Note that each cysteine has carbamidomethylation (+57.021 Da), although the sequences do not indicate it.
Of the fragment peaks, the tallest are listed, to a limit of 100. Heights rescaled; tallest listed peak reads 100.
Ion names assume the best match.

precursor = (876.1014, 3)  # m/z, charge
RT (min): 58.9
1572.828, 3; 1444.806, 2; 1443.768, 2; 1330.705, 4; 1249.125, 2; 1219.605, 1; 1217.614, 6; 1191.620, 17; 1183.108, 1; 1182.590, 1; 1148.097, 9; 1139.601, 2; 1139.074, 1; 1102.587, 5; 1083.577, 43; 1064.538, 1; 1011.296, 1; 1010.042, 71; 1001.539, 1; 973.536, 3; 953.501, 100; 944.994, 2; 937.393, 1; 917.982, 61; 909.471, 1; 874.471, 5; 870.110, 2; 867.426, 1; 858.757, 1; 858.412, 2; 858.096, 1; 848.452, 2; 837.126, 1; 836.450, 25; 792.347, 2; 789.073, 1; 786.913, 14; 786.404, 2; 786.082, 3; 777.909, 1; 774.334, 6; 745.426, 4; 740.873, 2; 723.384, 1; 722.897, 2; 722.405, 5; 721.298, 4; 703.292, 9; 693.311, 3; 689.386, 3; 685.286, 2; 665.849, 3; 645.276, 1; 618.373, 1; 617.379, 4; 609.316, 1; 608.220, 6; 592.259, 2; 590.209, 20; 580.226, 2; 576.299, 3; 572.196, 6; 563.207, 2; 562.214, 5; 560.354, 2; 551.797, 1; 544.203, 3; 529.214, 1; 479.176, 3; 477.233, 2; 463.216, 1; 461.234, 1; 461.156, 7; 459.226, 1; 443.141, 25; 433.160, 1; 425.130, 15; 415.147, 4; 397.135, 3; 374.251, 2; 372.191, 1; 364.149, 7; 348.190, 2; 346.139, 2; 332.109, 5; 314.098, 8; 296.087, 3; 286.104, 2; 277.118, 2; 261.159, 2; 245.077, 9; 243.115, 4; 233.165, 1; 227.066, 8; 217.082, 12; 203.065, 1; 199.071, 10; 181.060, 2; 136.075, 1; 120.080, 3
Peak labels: 374.251: y3+, 560.354: y5+, 617.379: y6+, 745.426: y7+, 874.471: y8+, 973.536: y9+, 1102.587: y10+, 551.797: y10++, 1217.614: y11+, 609.316: y11++, 1330.705: y12+, 665.849: y12++, 1443.768: y13+, 722.405: y13++, 1572.828: y14+, 786.913: y14++, 836.450: y15++, 917.982: y16++, 953.501: y17++, 1010.042: y18++, 1083.577: y19++, 1148.097: y20++, 1191.620: y21++, 1249.125: y22++, 245.077: b2+, 332.109: b3+, 461.156: b4+, 608.220: b5+, 721.298: b6+, 792.347: b7+, 777.909: y14-H2O++, 909.471: y16-NH3++, 944.994: y17-NH3++, 1001.539: y18-NH3++, 1139.074: y20-H2O++, 1139.601: y20-NH3++, 1182.590: y21-H2O++, 1183.108: y21-NH3++, 227.066: b2-H2O+, 314.098: b3-H2O+, 443.141: b4-H2O+, 590.209: b5-H2O+, 703.292: b6-H2O+, 774.334: b7-H2O+, 937.393: b8-H2O+, 217.082: a2+, 433.160: a4+, 580.226: a5+, 693.311: a6+, 870.110: precursor-H2O+++, 203.065: DS internal, 233.165: FL-CO internal, 261.159: FL internal, 277.118: EF internal, 346.139: SEF-H2O internal, 348.190: LAY internal, 364.149: SEF internal, 372.191: QGSV internal, 463.216: AYVE internal, 477.233: SEFL internal, 479.176: DSEF internal, 120.080: Imm-F, 136.075: Imm-Y
Rank 1: EDSEFLAYVELLDEVEQGSVRAK
P(correct): 99%
Explained intensity: 85%
Backbone bonds with an ion: 19 of 22
Residues whose order the peaks leave open: S19-V20, R21-K23

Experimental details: Experimental condition: run type: standard. Fragmentation = HCD. The peptides are synthetic standards.